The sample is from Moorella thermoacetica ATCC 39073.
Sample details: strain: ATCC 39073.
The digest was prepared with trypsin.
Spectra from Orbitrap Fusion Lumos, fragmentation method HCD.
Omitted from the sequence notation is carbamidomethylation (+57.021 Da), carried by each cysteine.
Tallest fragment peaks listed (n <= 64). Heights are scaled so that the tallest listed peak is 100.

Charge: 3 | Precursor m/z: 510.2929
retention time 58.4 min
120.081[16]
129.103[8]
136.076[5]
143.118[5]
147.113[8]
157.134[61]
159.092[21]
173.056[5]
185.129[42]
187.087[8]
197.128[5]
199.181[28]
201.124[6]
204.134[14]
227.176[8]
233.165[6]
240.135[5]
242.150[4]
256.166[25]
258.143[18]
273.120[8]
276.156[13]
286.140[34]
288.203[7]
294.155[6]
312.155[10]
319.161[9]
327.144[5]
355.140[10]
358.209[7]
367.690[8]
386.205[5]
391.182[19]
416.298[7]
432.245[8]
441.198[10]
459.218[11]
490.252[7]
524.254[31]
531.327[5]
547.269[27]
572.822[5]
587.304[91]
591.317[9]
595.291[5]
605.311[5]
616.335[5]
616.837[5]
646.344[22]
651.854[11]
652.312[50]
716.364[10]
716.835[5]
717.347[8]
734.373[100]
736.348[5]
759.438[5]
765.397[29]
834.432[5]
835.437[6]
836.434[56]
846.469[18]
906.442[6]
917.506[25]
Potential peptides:
#1 IIASGGIASLDDLRK	0.90
Calculated mass: 1527.8621 Da | Precursor mass error: -3.4 ppm | Protein match: 1-(5-phosphoribosyl)-5-[(5-phosphoribosylamino)methylideneamino] imidazole-4-carboxamide isomerase (hisA, Q2RGW1) | Observed mass: 1527.857 Da | Order not fixed by the main ion series: G5-I7, L13-R14
Peaks accounted for:
147.113	y1
416.298	y3
531.327	y4
646.344	y5
759.438	y6
846.469	y7
917.506	y8
572.822	y11++
616.335	y12++
651.854	y13++
227.176	b2
129.103	y1-H2O
199.181	a2
616.837	y12++ iso1